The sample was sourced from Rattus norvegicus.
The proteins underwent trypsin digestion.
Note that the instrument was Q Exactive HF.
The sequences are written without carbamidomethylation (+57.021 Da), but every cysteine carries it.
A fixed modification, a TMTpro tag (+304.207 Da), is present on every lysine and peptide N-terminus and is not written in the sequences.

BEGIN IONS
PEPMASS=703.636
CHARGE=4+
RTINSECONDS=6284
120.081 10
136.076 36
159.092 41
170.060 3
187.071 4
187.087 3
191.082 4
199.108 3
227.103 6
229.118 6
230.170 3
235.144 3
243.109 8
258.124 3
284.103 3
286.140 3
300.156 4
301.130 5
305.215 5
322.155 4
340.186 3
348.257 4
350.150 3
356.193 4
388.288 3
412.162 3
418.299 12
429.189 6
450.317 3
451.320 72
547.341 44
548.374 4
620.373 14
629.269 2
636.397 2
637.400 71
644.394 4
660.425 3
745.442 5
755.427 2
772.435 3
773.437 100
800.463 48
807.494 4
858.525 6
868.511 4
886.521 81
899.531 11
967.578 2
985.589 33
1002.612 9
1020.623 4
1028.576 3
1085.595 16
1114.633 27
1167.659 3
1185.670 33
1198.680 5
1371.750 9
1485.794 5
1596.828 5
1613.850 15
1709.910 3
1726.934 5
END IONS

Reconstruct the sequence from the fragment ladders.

From precursor m/z 703.636 and charge 4+, the neutral mass comes to 2810.515 Da.

y fragments, read from the C-terminus, starting with one water and one proton (19.018):
y1 451.320: +432.302 = K(+304.21)
y2 637.400: +186.080 = W
y3 800.463: +163.063 = Y
y4 899.531: +99.068 = V
y5 1028.576: +129.045 = E
y6 1085.595: +57.019 = G
y7 1198.680: +113.085 = L/I
Whole peptide (MH+) minus the last y ion: 1612.84 = an open gap

In the b series, reading runs from the N-terminus and begins at a proton (1.007):
b1 418.299: +417.292 = L/I with the terminal +304.21
b2 547.341: +129.042 = E
b3 644.394: +97.053 = P
b4 773.437: +129.043 = E
b5 886.521: +113.084 = L/I
b6 985.589: +99.068 = V
b7 1114.633: +129.044 = E
b8 1185.670: +71.037 = A
b9 1371.750: +186.080 = W
b10 1485.794: +114.044 = N
b11 1613.850: +128.056 = Q
b12 1726.934: +113.084 = L/I

Peptide matched to the spectrum: LEPELVEAWNQLGEVYWK, computed mass 2810.514 Da. Telling L from I takes more than these masses.

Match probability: 0.99
Labelled peaks:
136.08 Imm-Y
159.09 Imm-W
187.07 GE internal
199.11 EP-CO internal
227.10 EP internal
229.12 VE internal
243.11 NQ internal
258.12 AW internal
286.14 GEV internal
300.16 VEA internal
301.13 WN internal
305.22 tag ion
322.16 YW-CO internal
340.19 PEL internal
350.15 YW internal
356.19 NQL internal
418.30 b1
429.19 WNQ internal
451.32 y1
547.34 b2
620.37 y2-NH3
637.40 y2
644.39 b3
745.44 a4
755.43 b4-H2O
773.44 b4
800.46 y3
858.53 a5
868.51 b5-H2O
886.52 b5
899.53 y4
967.58 b6-H2O
985.59 b6
1028.58 y5
1085.60 y6
1114.63 b7
1167.66 b8-H2O
1185.67 b8
1198.68 y7
1371.75 b9
1485.79 b10
1596.83 b11-NH3
1613.85 b11
1709.91 b12-NH3
1726.93 b12